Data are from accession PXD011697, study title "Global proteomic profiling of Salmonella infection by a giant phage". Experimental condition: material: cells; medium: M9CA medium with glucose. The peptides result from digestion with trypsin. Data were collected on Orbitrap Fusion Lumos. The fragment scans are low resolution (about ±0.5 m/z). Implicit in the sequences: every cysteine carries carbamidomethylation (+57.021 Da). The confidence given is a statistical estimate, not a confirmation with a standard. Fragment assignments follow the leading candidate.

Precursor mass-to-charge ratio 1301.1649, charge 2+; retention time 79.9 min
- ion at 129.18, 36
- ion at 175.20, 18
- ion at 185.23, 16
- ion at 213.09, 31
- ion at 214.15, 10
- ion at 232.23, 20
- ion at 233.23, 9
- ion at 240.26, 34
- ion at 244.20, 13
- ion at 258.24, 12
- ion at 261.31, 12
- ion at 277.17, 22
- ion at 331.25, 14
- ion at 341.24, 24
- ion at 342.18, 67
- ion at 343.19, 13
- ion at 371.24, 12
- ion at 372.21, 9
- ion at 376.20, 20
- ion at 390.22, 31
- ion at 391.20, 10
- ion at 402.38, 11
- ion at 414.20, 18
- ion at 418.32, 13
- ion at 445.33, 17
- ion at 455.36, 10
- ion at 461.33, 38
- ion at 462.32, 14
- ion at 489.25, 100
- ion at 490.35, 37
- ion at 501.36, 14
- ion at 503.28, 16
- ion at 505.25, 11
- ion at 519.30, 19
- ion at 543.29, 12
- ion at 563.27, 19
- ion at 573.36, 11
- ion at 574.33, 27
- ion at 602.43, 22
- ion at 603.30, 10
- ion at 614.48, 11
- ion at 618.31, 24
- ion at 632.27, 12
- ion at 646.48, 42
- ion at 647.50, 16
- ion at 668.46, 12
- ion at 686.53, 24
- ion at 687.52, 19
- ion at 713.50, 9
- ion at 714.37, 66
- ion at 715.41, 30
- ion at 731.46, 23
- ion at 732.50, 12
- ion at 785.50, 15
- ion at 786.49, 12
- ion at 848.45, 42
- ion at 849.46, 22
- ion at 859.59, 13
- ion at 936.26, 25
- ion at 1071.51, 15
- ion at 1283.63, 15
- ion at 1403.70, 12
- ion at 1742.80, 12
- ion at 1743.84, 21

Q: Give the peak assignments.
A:
175.20 y1 +R
232.23 y2 +G
331.25 y3 +V
402.38 y4 +A
646.48 y6 +LM
848.45 y8 +SD
1742.80 y16
936.26 y17 2+ +K
213.09 b2 +IV
342.18 b3 +E
489.25 b4 +F
602.43 b5 +I
731.46 b6 +E
859.59 b7 +K
1071.51 b9 +PD
713.50 b6-H2O
185.23 a2
461.33 a4
574.33 a5
490.35 b4 M+1
603.30 b5 M+1
647.50 y6 M+1
732.50 b6 M+1
849.46 y8 M+1

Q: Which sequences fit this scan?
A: IVEFIEKPDQPQTLDSDLMAVGR (very strong)

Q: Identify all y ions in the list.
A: y1, y2, y3, y4, y6, y8, y16 and y17.

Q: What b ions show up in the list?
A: b2, b3, b4, b5, b6, b7 and b9.

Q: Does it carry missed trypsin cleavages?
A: No missed cleavages.